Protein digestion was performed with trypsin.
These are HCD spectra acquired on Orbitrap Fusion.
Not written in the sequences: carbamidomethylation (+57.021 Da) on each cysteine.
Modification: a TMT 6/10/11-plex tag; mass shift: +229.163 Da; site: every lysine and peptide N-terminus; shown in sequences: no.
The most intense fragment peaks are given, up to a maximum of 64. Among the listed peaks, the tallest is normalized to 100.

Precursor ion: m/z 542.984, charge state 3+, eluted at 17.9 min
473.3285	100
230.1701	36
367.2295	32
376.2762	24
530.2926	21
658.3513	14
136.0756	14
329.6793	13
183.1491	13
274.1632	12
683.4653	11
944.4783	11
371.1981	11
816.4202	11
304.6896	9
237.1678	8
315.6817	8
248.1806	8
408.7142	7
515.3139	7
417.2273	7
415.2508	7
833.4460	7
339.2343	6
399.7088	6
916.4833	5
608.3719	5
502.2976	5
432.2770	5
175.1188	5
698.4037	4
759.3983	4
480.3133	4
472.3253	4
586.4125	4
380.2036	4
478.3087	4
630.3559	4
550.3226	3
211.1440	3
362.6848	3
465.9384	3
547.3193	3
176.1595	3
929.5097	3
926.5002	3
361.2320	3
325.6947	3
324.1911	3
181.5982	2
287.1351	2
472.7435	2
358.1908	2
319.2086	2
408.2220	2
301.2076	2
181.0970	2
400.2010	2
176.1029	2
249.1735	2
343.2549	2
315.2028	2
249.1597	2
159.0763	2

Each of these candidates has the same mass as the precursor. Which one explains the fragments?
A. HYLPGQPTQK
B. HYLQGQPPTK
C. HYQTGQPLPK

The answer is C, HYQTGQPLPK.

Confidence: 99%
Ions assigned: 376.28 [y1+] | 473.33 [y2+] | 237.17 [y2++] | 586.41 [y3+] | 683.47 [y4+] | 367.23 [b1+] | 530.29 [b2+] | 658.35 [b3+] | 329.68 [b3++] | 759.40 [b4+] | 380.20 [b4++] | 816.42 [b5+] | 408.71 [b5++] | 944.48 [b6+] | 472.74 [b6++] | 371.20 [b4-H2O++] | 399.71 [b5-H2O++] | 400.20 [b5-NH3++] | 339.23 [a1+] | 502.30 [a2+] | 630.36 [a3+] | 916.48 [a6+] | 159.08 [internal-TG] | 183.15 [internal-PL-CO] | 211.14 [internal-PL] | 287.14 [internal-QTG] | 136.08 [Y immonium] | 230.17 [whole tag]